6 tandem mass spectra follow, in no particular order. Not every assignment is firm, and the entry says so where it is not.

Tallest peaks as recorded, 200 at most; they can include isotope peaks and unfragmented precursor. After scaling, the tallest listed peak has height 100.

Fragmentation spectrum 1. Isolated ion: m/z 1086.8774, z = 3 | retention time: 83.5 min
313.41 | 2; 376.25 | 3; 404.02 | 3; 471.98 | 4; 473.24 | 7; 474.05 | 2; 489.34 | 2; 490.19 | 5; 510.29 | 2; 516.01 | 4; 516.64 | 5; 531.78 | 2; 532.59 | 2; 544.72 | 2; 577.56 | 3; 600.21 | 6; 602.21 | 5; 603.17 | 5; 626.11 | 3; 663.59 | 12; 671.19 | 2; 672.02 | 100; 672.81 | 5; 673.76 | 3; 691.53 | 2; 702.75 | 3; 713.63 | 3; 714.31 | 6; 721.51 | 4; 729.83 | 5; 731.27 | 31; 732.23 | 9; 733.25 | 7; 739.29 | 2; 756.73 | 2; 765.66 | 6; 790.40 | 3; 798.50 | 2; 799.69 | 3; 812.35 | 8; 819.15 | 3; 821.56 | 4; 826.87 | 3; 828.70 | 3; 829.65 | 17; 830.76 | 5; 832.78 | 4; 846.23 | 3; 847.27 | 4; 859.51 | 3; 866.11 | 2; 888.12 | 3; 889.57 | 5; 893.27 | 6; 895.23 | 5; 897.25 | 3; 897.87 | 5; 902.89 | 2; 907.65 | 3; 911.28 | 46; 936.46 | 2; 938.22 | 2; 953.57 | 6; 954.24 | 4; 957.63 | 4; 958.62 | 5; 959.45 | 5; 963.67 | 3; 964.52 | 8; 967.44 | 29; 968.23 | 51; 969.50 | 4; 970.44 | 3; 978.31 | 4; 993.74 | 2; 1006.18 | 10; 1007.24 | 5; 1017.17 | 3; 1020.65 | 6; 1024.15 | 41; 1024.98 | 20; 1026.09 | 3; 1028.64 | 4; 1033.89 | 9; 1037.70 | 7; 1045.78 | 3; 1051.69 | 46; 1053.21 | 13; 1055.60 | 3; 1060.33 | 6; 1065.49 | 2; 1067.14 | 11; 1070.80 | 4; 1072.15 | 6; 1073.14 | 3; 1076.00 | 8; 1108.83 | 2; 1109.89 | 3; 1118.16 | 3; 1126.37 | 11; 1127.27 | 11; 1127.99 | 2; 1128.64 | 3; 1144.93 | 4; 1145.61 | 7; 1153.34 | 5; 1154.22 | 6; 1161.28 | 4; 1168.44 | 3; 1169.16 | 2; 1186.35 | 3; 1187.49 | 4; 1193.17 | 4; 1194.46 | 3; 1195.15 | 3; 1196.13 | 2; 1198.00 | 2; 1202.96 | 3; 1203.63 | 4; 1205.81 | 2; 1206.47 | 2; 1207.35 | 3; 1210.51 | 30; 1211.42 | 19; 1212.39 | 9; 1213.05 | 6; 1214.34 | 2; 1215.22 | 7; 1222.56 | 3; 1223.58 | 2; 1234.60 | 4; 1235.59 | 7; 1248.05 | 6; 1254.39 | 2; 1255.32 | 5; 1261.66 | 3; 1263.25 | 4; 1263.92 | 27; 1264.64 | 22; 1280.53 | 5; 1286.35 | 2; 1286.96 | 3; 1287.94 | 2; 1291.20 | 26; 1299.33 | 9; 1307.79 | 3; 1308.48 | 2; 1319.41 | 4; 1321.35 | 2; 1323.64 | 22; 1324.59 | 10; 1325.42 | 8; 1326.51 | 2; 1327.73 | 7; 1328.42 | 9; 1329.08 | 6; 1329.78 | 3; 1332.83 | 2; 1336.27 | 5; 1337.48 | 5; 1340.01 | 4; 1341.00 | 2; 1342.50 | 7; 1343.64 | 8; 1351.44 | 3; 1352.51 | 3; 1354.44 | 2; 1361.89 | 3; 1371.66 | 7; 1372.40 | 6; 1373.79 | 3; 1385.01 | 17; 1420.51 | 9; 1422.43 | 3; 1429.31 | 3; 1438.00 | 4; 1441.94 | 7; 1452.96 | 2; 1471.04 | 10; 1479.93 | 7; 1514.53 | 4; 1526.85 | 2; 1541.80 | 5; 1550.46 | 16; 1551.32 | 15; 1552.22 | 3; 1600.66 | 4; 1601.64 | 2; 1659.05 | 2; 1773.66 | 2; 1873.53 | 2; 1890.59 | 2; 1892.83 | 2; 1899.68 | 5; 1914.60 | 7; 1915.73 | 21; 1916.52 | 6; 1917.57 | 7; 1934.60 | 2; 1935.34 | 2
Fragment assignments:
mz,ion
376.25,y1
490.19,y2
731.27,y4
1210.51,y8
1323.64,y9
1342.50,b10
672.02,b10++
829.65,b12++
911.28,b13++
967.44,b14++
1024.15,b15++
1126.37,b17++
1263.92,b19++
732.23,y4 M+1
1211.42,y8 M+1
Best candidate: (+229.16)-ATNPSNRQEDWEYIIGFC(+57.02)DQINK(+229.16) as its M+2 isotope, about even / (+229.16)-ATNPSN(+0.98)RQEDWEYIIGFC(+57.02)DQINK(+229.16) as its M+1 isotope, less likely / (+229.16)-ATNPSNRQ(+0.98)EDWEYIIGFC(+57.02)DQINK(+229.16) as its M+1 isotope, less likely / (+229.16)-ATN(+0.98)PSNRQEDWEYIIGFC(+57.02)DQINK(+229.16) as its M+1 isotope, less likely
Either deamidation, or the instrument picked a heavier isotope.
From protein: ADP-ribosylation factor-binding protein GGA3 (Gga3, Q8BMI3)

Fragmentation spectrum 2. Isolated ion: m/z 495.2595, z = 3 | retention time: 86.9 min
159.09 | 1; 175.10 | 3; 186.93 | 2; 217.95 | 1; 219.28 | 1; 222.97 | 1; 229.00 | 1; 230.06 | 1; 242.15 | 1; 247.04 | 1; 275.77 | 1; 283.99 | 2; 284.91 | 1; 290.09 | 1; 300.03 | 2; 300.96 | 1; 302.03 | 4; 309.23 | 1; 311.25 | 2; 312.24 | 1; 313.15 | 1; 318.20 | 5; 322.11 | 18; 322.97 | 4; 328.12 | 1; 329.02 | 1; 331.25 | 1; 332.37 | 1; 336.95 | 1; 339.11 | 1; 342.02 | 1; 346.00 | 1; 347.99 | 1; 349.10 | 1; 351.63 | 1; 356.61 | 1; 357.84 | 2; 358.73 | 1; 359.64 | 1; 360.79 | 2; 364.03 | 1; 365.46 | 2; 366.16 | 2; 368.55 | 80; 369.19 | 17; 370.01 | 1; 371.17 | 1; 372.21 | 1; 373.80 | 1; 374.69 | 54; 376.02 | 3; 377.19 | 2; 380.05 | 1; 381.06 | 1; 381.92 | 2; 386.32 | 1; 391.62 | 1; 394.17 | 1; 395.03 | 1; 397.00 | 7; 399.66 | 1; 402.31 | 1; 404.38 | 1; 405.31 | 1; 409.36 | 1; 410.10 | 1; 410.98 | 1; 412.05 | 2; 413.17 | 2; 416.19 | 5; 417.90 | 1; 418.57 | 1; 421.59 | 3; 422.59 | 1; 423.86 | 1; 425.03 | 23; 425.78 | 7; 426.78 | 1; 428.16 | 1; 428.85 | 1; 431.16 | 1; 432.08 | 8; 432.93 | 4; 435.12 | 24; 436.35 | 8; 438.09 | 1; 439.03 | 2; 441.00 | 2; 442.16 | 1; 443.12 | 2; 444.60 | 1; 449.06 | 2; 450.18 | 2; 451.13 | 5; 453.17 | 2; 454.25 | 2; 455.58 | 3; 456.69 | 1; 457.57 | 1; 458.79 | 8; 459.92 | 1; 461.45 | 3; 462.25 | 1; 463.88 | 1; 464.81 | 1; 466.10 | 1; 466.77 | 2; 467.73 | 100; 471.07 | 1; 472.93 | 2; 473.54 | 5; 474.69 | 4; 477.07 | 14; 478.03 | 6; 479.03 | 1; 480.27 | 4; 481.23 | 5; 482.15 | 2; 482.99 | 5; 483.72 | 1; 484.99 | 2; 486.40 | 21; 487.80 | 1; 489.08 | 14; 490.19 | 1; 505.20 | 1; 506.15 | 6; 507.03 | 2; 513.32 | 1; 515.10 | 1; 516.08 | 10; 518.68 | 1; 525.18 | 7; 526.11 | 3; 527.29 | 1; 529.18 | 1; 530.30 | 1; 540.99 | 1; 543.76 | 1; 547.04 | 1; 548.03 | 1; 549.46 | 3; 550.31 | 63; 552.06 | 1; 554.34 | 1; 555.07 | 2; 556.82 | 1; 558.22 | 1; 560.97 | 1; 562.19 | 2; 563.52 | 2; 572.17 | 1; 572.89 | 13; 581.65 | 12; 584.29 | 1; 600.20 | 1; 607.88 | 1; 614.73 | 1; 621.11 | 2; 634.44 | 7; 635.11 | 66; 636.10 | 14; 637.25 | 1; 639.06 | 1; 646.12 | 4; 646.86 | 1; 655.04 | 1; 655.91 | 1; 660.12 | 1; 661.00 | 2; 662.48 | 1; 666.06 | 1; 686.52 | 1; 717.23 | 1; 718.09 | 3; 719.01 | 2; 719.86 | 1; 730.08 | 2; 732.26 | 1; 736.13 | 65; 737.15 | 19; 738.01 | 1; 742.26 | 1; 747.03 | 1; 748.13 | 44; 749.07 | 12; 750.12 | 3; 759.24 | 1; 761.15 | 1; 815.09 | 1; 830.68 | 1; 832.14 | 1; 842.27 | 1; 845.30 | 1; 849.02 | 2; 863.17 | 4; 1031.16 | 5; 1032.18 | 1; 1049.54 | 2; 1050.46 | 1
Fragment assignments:
mz,ion
175.10,y1
322.11,y2
435.12,y3
550.31,y4
736.13,y6
368.55,y6++
425.03,y7++
506.15,b2
635.11,b3
748.13,b4
374.69,b4++
863.17,b5
432.08,b5++
467.73,b6++
525.18,b7++
581.65,b8++
516.08,b7-H2O++
572.89,b8-H2O++
507.03,b2 M+1
636.10,b3 M+1
737.15,y6 M+1
749.07,b4 M+1
Best candidate: (+229.16)-FEELN(+0.98)ADLFR, almost certain
Modifications: a TMT 6/10/11-plex tag on the N-terminus and deamidation on N5; Precursor mass error: +0.6 ppm; Order not shown by the fragments: F1-E2

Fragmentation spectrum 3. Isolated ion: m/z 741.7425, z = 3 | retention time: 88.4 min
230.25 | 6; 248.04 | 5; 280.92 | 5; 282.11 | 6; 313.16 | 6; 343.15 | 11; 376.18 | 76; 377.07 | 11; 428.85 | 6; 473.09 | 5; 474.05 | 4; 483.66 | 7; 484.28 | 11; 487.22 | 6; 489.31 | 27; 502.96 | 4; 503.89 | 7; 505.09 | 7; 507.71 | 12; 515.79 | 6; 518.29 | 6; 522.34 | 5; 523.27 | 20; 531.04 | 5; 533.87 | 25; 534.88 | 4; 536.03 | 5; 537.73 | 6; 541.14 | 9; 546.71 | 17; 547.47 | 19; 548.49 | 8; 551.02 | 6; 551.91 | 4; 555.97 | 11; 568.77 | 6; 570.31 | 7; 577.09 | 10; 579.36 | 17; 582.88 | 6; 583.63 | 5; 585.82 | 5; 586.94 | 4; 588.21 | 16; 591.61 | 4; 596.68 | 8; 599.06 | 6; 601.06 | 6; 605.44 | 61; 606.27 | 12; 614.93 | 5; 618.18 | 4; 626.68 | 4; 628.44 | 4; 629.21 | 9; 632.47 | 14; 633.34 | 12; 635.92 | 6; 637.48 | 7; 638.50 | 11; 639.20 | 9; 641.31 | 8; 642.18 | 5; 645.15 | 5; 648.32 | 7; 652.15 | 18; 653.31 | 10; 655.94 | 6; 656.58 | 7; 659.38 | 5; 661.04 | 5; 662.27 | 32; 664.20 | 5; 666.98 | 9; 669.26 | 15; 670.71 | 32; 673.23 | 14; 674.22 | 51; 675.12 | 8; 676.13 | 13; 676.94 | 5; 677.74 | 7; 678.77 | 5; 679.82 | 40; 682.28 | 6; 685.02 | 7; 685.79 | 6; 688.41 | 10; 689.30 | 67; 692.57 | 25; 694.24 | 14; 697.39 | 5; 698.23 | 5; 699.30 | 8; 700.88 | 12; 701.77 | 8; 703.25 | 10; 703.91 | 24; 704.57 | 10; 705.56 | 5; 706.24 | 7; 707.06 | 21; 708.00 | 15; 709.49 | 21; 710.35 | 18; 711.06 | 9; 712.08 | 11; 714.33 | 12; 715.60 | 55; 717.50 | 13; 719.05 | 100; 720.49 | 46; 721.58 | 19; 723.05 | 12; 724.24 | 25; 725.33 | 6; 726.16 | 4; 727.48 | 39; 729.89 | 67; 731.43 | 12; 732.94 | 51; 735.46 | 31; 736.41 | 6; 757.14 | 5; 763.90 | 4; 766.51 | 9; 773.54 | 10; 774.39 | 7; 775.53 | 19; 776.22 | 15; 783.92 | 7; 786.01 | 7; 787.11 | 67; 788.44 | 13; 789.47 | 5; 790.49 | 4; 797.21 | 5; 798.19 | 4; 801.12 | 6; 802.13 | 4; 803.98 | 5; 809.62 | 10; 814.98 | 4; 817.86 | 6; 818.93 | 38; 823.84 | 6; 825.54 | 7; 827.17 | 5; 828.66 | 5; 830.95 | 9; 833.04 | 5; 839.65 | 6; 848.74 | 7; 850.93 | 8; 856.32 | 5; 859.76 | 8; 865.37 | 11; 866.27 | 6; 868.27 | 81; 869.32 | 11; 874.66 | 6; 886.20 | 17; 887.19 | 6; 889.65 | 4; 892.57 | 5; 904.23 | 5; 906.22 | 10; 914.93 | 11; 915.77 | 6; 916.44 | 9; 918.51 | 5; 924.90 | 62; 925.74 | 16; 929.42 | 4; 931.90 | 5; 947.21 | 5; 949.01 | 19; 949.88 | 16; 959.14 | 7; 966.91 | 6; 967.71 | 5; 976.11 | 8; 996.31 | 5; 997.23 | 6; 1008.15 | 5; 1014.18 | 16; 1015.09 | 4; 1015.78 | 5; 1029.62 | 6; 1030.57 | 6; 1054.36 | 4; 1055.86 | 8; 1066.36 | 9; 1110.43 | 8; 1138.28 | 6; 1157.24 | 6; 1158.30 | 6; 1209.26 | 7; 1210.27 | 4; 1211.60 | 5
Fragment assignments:
mz,ion
376.18,y1
523.27,y2
674.22,y3
787.11,y4
886.20,y5
629.21,y9++
679.82,y10++
343.15,b1
541.14,b3
638.50,b4
865.37,b6
555.97,b9++
605.44,b10++
669.26,b11++
719.05,b12++
775.53,b13++
850.93,b14++
924.90,b15++
868.27,y5-H2O
377.07,y1 M+1
675.12,y3 M+1
866.27,b6 M+1
869.32,y5-H2O M+1
887.19,y5 M+1
Best candidate: (+229.16)-IPTPLNTSGVQVIC(+47.98)M(+15.99)K(+229.16), highly likely
Modifications: a TMT 6/10/11-plex tag on the N-terminus, trioxidation on C14, oxidation on M15 and a TMT 6/10/11-plex tag on K16; Precursor mass error: +0.0 ppm; From protein: AP-2 complex subunit mu (Ap2m1, P84091); Order not shown by the fragments: P2-T3, L5-N6, S8-G9

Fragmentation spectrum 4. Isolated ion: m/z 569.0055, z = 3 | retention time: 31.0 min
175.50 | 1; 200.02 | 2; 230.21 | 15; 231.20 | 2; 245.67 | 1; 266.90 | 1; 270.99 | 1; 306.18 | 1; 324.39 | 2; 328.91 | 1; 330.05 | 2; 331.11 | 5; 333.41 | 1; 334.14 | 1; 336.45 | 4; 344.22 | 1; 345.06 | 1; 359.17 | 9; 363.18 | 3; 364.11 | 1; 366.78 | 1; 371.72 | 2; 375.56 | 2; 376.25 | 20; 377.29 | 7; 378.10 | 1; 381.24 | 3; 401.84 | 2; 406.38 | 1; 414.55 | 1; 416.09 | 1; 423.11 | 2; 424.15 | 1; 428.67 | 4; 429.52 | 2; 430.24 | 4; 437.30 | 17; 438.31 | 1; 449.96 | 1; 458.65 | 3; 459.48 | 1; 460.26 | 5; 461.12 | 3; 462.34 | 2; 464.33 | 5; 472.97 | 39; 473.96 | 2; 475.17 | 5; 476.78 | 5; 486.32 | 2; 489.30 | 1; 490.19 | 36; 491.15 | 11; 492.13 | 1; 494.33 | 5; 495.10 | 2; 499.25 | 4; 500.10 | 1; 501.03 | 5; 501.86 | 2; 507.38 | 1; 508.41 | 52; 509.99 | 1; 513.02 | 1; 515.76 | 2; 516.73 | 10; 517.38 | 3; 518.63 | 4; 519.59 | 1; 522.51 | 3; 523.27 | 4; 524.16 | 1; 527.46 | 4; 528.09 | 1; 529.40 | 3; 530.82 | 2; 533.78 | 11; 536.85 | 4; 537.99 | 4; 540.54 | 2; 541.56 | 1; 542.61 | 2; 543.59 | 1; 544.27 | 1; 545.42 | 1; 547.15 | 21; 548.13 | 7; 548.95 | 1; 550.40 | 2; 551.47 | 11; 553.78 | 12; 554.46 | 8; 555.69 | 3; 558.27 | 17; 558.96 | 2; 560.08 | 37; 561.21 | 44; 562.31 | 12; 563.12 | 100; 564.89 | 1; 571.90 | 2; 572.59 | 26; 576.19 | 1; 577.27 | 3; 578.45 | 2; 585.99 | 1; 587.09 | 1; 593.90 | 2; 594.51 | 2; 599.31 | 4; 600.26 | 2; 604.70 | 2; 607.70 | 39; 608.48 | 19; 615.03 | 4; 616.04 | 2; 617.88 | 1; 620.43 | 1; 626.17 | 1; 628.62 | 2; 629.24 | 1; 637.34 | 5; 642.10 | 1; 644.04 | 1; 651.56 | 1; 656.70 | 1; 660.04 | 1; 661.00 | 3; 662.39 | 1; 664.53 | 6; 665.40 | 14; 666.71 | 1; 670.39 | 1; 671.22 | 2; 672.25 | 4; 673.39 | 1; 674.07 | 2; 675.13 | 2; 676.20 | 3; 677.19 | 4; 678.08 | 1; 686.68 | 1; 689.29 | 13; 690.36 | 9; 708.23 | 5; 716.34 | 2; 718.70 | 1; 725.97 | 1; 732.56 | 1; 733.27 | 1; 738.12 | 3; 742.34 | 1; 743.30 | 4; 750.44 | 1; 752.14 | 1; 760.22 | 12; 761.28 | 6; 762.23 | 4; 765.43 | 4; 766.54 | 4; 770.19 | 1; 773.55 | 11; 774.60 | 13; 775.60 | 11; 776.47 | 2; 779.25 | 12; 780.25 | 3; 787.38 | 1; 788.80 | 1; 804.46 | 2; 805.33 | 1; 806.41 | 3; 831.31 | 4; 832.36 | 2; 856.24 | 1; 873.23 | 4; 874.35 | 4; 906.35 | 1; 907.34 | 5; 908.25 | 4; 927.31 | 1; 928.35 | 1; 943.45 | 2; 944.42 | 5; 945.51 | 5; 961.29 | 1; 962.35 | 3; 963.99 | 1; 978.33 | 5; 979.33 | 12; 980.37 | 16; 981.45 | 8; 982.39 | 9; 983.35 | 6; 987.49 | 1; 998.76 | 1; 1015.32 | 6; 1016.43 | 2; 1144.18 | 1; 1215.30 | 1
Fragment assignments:
mz,ion
376.25,y1
490.19,y2
561.21,y3
689.29,y4
831.31,y6
437.30,b5++
508.41,b7++
572.59,b8++
607.70,b9++
359.17,y1-NH3
472.97,y7++ or b6++
760.22,b4 or y5
491.15,y2 M+1
562.31,y3 M+1
832.36,y6 M+1
Best candidate: (+229.16)-RC(+57.02)TLLAAQANK(+229.16) as its M+1 isotope, almost certain
Modifications: a TMT 6/10/11-plex tag on the N-terminus, carbamidomethylation on C2 and a TMT 6/10/11-plex tag on K11; From protein: Rabankyrin-5 (Ankfy1, Q810B6); Order not shown by the fragments: R1-L5

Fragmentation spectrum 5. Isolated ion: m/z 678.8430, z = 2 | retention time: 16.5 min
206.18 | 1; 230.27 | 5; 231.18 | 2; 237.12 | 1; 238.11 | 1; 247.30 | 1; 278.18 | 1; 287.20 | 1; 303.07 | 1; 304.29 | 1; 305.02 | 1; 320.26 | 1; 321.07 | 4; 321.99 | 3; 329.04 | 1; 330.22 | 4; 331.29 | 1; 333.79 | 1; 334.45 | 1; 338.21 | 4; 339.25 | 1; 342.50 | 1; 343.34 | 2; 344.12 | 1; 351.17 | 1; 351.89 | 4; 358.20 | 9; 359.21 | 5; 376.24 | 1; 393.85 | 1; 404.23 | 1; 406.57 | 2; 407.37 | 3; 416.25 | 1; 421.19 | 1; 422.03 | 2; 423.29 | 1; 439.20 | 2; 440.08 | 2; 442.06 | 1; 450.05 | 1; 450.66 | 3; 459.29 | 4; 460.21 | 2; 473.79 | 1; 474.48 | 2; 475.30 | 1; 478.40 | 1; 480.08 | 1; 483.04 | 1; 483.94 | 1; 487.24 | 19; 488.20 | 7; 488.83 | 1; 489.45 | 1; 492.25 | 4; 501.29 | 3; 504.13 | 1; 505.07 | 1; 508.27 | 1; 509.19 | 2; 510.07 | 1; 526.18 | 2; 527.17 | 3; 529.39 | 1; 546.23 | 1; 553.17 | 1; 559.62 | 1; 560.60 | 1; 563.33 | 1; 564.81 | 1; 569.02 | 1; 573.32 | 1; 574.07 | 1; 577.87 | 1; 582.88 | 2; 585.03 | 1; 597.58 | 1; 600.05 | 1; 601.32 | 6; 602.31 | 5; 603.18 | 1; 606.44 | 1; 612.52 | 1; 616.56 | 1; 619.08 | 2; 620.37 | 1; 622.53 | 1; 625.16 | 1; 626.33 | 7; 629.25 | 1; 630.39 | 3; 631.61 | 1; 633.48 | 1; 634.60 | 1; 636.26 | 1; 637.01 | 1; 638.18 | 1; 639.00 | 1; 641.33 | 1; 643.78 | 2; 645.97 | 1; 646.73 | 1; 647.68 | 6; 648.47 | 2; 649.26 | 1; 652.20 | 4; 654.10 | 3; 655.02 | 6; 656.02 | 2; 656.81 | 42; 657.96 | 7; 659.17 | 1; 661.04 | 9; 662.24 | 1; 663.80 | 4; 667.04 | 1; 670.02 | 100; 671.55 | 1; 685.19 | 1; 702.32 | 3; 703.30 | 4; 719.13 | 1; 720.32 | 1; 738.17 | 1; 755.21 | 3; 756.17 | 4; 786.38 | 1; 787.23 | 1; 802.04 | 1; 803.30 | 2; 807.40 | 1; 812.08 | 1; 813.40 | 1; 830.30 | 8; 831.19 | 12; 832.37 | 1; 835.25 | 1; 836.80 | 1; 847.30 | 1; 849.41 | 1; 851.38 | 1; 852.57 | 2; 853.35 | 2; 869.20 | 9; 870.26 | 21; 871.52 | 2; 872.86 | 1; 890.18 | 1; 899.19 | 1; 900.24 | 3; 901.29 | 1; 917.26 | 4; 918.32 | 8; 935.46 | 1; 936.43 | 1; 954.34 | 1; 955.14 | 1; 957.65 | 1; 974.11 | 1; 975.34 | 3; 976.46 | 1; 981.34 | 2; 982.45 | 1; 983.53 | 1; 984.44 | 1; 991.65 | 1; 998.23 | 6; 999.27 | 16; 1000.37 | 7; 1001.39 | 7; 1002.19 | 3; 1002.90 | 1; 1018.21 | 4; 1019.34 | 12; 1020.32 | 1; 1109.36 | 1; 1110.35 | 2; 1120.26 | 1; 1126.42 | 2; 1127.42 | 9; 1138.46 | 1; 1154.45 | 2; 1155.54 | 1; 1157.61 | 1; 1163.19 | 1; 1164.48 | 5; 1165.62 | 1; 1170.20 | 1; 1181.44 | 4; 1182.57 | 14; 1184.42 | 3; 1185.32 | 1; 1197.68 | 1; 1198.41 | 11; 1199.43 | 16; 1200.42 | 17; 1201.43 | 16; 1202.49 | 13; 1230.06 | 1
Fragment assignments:
mz,ion
338.21,y2
869.20,y7
358.20,b1
487.24,b2
601.32,b3
702.32,b4
830.30,b5
1181.44,b8
321.07,y2-NH3
509.19,y4-NH3
1001.39,b7-NH3
1164.48,b8-NH3
330.22,a1
459.29,a2
488.20,b2 M+1
510.07,y4-NH3 M+1
1002.19,b7-NH3 M+1
1165.62,b8-NH3 M+1
Best candidate: (+229.16)-QENTQSTYR as its M+1 isotope, almost certain
Modifications: a TMT 6/10/11-plex tag on the N-terminus; From protein: Teneurin-1 (Tenm1, Q9WTS4); Order not shown by the fragments: S6-T7

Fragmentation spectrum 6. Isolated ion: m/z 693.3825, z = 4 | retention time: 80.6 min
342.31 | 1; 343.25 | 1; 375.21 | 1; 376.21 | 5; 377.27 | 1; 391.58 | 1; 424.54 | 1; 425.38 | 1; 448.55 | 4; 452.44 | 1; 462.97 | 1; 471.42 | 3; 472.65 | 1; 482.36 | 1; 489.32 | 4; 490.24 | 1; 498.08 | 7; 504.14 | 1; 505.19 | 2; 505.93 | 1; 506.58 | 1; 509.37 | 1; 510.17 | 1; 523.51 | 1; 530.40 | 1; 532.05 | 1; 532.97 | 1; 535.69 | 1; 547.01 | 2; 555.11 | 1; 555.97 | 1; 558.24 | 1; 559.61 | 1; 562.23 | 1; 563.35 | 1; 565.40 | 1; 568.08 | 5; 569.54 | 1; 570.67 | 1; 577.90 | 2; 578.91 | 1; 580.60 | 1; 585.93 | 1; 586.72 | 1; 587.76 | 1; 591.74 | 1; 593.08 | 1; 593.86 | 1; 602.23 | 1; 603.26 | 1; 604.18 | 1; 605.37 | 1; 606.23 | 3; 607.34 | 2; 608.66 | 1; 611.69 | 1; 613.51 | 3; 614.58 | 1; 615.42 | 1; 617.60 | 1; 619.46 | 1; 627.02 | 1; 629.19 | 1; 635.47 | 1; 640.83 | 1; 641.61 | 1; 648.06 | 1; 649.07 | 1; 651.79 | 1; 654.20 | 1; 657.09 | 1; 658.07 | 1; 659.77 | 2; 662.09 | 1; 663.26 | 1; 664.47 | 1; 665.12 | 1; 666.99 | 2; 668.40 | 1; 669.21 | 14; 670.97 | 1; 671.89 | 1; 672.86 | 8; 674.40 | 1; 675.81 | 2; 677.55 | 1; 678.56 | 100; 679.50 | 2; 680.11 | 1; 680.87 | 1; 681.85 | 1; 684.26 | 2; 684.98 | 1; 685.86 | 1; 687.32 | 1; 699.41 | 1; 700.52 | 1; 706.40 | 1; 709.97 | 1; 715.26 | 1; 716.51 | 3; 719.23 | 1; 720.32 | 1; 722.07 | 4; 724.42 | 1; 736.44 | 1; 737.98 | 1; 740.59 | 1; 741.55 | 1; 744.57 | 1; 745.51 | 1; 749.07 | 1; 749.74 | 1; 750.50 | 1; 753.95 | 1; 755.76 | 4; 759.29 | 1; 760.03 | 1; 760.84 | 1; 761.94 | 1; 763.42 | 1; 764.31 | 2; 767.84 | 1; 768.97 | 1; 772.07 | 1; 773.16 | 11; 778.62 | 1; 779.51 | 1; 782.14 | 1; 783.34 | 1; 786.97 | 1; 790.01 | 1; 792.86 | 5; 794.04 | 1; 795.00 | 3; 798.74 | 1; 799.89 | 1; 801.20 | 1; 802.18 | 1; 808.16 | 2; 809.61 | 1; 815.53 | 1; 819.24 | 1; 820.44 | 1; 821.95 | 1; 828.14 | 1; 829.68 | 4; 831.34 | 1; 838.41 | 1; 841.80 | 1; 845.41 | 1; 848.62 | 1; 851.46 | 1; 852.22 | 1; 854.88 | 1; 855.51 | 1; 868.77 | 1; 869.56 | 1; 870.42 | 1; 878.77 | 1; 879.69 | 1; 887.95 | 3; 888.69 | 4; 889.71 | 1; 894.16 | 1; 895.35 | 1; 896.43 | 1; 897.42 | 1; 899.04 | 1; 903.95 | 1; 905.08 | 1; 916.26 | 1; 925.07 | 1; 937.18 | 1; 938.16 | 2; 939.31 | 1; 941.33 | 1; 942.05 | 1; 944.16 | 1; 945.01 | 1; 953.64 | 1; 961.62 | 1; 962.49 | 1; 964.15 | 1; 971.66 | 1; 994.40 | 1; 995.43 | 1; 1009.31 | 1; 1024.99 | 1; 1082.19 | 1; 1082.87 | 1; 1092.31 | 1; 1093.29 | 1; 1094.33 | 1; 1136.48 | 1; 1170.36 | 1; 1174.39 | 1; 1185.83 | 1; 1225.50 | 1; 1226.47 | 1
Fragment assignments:
mz,ion
376.21,y1
505.19,y2
606.23,y3
808.16,y13++
887.95,y14++
568.08,b4-H2O
377.27,y1 M+1
Best candidate: (+229.16)-QGNGPVLVC(+57.02)APSNIAVDQLTEK(+229.16) as its M+2 isotope, highly likely
Modifications: a TMT 6/10/11-plex tag on the N-terminus, carbamidomethylation on C9 and a TMT 6/10/11-plex tag on K22; From protein: Regulator of nonsense transcripts 1 (Upf1, Q9EPU0); Order not shown by the fragments: Q1-V8, A10-L19

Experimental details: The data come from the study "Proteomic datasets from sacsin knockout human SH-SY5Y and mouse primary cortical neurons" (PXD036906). Sample origin: Mus musculus. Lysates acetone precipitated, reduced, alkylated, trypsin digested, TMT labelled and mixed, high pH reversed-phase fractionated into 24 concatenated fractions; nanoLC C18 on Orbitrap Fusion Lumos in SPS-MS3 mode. Digestion protease: trypsin. For these spectra the fragmentation method was CID. Low-resolution MS/MS; allow 0.5 m/z on fragment masses.